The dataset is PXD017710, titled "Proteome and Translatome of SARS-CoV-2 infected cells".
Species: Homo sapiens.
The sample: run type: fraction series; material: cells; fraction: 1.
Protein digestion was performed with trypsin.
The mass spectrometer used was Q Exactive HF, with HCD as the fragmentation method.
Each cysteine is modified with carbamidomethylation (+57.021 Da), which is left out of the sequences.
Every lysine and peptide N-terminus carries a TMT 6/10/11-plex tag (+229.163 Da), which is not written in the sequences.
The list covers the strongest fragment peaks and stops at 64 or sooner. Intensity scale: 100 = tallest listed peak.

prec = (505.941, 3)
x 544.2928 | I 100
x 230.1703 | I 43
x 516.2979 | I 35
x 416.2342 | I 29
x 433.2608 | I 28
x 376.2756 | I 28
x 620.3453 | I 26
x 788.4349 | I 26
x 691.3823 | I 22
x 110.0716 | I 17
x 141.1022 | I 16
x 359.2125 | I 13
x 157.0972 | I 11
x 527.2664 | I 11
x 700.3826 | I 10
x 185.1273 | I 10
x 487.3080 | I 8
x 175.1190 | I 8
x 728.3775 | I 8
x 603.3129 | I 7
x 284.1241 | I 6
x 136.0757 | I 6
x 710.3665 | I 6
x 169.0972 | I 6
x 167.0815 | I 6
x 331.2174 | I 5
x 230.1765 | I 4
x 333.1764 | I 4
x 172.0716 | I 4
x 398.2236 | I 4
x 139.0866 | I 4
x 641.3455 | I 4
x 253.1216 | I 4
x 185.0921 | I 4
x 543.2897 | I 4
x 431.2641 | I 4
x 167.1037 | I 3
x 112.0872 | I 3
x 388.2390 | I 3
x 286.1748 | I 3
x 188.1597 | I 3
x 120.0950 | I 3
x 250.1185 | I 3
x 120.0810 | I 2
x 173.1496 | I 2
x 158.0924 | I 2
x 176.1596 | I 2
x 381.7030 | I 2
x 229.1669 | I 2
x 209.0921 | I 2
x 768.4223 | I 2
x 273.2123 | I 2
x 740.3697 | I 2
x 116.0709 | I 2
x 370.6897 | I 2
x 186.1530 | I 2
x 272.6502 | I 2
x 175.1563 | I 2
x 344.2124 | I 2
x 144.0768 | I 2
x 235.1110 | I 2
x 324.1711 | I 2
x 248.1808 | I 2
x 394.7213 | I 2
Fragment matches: 376.2756 (y1 +K); 620.3453 (y3 +DE); 691.3823 (y4 +A); 788.4349 (y5 +P); 394.7213 (y5^2); 359.2125 (b1 +E); 416.2342 (b2 +G); 544.2928 (b3 +Q); 641.3455 (b4 +P); 728.3775 (b5 +S); 487.3080 (y2-H2O); 603.3129 (y3-NH3); 398.2236 (b2-H2O); 527.2664 (b3-NH3); 710.3665 (b5-H2O); 331.2174 (a1); 388.2390 (a2); 516.2979 (a3); 700.3826 (a5); 141.1022 (internal PA-CO); 157.0972 (internal PS-CO); 167.0815 (internal PS-H2O); 169.0972 (internal PA); 185.0921 (internal PS); 284.1241 (internal PAD); 230.1703 (whole tag)
Proposed peptides: {"EGQPSPADEK": "99%"}
Elemental formula: C59[13C]8H108N14[15N]2O23
Theoretical neutral mass: 1514.7982 Da
Backbone bonds with an ion: 8 of 9
Organism: Homo sapiens
Observed mass: 1514.801 Da
Stretches of unproven order: D8-E9